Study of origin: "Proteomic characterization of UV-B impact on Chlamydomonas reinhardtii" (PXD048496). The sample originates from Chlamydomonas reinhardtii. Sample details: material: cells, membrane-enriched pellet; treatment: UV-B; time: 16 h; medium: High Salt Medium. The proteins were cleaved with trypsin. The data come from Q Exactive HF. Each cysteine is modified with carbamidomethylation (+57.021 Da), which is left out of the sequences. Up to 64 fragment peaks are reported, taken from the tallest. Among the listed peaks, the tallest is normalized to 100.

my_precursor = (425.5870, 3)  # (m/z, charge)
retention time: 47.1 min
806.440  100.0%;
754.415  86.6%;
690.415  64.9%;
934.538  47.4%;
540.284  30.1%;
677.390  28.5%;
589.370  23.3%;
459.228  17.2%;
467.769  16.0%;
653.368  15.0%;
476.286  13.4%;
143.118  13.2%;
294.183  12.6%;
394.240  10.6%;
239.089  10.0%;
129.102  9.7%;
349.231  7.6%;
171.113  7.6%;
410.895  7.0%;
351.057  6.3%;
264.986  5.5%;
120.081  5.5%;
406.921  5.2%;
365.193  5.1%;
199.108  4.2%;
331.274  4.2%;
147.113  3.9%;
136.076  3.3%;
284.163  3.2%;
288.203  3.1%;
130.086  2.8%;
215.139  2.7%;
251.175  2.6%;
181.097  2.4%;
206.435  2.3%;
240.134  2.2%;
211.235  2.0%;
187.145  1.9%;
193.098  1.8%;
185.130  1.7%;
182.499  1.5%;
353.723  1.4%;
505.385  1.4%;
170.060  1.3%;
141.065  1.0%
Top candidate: GLAVKEFELIR
Estimated confidence: 99%
Monoisotopic mass: 1273.7394 Da | Order taken from the database: G1-L2, A3-V4, E6-L9, I10-R11
Assigned peaks: 288.203 (y2), 806.440 (y6), 934.538 (y7), 467.769 (y7(2+)), 171.113 (b2), 143.118 (a2), 120.081 (imm F)